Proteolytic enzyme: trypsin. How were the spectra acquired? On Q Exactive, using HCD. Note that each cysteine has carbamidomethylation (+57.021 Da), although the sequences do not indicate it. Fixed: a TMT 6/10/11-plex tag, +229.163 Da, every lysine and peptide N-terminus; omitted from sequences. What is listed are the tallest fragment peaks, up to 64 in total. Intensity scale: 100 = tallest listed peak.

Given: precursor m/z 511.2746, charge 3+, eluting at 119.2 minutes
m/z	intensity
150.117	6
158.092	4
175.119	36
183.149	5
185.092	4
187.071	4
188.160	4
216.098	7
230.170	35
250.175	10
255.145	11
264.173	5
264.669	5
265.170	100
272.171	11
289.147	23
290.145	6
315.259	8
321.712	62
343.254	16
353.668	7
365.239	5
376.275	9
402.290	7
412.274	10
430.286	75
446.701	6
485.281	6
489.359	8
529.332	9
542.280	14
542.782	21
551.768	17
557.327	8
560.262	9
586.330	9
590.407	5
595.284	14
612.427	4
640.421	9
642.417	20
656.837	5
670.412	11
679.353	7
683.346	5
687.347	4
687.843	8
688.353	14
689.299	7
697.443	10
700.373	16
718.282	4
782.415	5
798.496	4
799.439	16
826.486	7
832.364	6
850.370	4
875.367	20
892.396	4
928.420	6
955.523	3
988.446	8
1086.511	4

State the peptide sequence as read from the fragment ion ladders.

The precursor at m/z 511.2746 with charge 3+ has a neutral mass of 1530.802 Da.

From a start of water plus a proton (19.018), the y ions read from the C-terminal end:
y1 175.119: +156.101 = R
y2 290.145: +115.026 = D
y? 892.396: +602.251 = a gap that this step does not resolve
From the last y ion up to MH+: 639.41 = a gap that this step does not resolve

Beginning at a proton (1.007), read the b ions from the N-terminus:
b1 343.254: +342.247 = L/I with the terminal +229.16
b2 430.286: +87.032 = S
b4 640.421: +210.135 = possibly L/I + P
b5 697.443: +57.022 = G
b6 826.486: +129.043 = E
b7 955.523: +129.037 = E

Between the cleavages of b 955.523 and y 290.145, by the precursor mass: 287.15 = possibly M + R

From these steps alone: LS[gap 210.135]GEE[gap 287.15]DR. L is written for L/I.

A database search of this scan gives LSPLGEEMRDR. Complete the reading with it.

PL accounts for the 210.135 gap (calc. 210.137).
MR accounts for the 287.15 gap (calc. 287.142).
Calculated mass 1530.803 Da; observed 1530.802 Da.

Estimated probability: 0.99
Ions assigned: 175.119 y1 +R, 290.145 y2 +D, 289.147 y4(2+) +MR, 353.668 y5(2+) +E, 892.396 y7 +GE, 446.701 y7(2+), 551.768 y9(2+) +PL, 595.284 y10(2+) +S, 343.254 b1 +L, 430.286 b2 +S, 640.421 b4 +PL, 697.443 b5 +G, 826.486 b6 +E, 955.523 b7 +E, 679.353 b10(2+) +MRD, 158.092 y1-NH3, 560.262 y4-NH3, 689.299 y5-NH3, 875.367 y7-NH3, 988.446 y8-NH3, 412.274 b2-H2O, 315.259 a1, 402.290 a2, 612.427 a4, 798.496 a6, 230.170 tag ion